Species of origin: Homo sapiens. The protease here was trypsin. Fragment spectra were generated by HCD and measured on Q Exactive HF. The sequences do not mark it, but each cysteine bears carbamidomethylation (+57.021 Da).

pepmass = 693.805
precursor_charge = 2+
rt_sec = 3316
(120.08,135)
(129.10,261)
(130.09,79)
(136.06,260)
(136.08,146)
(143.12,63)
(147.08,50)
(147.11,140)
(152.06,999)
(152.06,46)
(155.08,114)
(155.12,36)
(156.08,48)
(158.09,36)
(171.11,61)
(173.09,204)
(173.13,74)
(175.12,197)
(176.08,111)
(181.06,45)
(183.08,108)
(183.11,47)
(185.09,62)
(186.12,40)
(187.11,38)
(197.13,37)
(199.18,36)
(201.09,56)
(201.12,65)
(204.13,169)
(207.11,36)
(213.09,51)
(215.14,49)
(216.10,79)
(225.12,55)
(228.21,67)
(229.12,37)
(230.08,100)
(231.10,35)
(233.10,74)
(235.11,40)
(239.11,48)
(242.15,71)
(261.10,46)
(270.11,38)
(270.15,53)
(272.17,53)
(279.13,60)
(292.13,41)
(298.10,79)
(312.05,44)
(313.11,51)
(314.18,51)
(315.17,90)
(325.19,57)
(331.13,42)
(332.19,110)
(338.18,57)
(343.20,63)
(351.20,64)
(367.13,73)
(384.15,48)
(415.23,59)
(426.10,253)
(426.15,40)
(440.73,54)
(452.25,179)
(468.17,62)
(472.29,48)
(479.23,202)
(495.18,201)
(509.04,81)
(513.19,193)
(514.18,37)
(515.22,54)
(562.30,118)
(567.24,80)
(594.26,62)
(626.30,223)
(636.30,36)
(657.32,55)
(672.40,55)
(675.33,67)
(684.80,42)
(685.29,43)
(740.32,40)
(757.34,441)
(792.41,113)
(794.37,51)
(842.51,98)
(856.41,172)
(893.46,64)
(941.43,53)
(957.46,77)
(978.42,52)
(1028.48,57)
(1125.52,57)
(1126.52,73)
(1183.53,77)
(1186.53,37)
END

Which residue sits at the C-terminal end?
K, that is, lysine.

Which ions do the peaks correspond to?
120.08 imm(F)
129.10 y1-H2O
130.09 y1-NH3
147.11 y1
173.09 a2
183.08 b2-H2O
186.12 y2-H2O
187.11 y2-NH3
201.09 b2
204.13 y2
298.10 b3-H2O
313.11 int(DNT-H2O)
314.18 y3-H2O
315.17 y3-NH3
331.13 int(DNT)
332.19 y3
415.23 y4-CH4SO
426.15 int(MFM[+15.9949])
479.23 y4
513.19 b5-H2O
514.18 b5-NH3
562.30 y5-CH4SO
626.30 y5
684.80 precursor-H2O++
685.29 precursor-NH3++
757.34 y6
792.41 y7-CH4SO
856.41 y7
893.46 y8-CH4SO
957.46 y8
1186.53 y10

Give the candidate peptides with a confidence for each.
EADNTVMFM[+15.9949]QGK - high, 99%

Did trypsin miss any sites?
Count: 0.

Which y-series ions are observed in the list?
y1, y2, y3, y4, y5, y6, y7, y8 and y10.

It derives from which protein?
Inhibitor of nuclear factor kappa-B kinase subunit alpha (CHUK, O15111), residues 634 to 645.

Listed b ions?
b2.